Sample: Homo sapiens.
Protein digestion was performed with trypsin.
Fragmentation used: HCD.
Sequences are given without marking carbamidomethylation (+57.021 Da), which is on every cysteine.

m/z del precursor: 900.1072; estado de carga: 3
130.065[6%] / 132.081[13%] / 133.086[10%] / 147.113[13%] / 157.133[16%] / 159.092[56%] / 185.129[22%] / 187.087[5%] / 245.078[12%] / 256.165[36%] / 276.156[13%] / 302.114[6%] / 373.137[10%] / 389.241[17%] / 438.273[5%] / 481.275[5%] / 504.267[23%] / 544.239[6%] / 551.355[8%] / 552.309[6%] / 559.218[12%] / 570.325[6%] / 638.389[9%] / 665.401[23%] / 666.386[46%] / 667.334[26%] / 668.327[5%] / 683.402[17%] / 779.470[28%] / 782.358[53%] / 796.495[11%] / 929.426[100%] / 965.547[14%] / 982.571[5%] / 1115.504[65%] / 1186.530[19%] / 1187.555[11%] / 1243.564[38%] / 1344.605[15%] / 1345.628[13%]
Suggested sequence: LAALNTVLWDEQTGAWFDYDLEK
Match confidence: 0.99
Modifications: none
Bonds covered: 16 of 22
Protein: Trehalase (TREH, O43280)
Peaks accounted for:
y7: 929.426
y8: 1115.504
immonium W: 159.092
y6: 782.358
b7-NH3: 666.386
y10: 1243.564
b3: 256.165
b8-NH3: 779.470
y5: 667.334
b7-H2O: 665.401
y4: 504.267
b2: 185.129
y9: 1186.530
y3: 389.241
b7: 683.402
a2: 157.133
y11: 1344.605
b9-NH3: 965.547
y1: 147.113
y2: 276.156
int(DE): 245.078
int(WDEQ): 559.218
b8: 796.495
int(DEQ): 373.137
int(WD): 302.114
int(LWDE): 544.239
b9: 982.571